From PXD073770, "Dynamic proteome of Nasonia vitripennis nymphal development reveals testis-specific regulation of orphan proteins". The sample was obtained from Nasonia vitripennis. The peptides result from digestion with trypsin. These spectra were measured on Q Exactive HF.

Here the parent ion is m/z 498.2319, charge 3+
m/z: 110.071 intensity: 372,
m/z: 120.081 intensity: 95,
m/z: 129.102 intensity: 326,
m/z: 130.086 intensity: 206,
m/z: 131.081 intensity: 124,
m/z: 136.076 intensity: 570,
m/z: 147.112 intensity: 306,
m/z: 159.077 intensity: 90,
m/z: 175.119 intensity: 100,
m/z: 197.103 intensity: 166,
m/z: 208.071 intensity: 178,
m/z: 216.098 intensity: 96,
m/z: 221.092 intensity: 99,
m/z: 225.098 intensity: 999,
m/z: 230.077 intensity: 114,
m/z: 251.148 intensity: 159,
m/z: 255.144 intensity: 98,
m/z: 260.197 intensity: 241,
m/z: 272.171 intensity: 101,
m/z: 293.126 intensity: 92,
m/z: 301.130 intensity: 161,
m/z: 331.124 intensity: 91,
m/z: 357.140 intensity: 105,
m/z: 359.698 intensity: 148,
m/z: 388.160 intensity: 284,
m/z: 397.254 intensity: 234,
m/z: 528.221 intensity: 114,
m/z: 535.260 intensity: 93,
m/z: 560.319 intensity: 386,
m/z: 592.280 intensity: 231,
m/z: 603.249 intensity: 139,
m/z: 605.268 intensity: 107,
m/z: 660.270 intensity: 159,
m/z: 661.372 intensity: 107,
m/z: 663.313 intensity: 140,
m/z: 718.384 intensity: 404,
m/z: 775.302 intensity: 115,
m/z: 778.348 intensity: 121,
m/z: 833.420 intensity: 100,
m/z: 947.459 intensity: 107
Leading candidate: SHYGTGGDGTYHLK - firm, 99%
Modifications: none
Precursor mass error: -0.3 ppm
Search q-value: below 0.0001
Neutral mass: 1491.674 Da
Order taken from the database: S1-H2, G4-T5
Fragment ions: 147.112 = y1 | 260.197 = y2 | 397.254 = y3 | 560.319 = y4 | 661.372 = y5 | 718.384 = y6 | 359.698 = y6²⁺ | 833.420 = y7 | 947.459 = y9 | 225.098 = b2 | 388.160 = b3 | 603.249 = b6 | 660.270 = b7 | 775.302 = b8 | 129.102 = y1-H2O | 130.086 = y1-NH3 | 528.221 = b5-H2O | 293.126 = b6-H2O²⁺ | 197.103 = a2 | 131.081 = int. GT-CO | 159.077 = int. GT | 216.098 = int. GTG | 221.092 = int. YG | 230.077 = int. GGD | 251.148 = int. HL | 301.130 = int. HY | 331.124 = int. TGGD | 110.071 = imm H | 136.076 = imm Y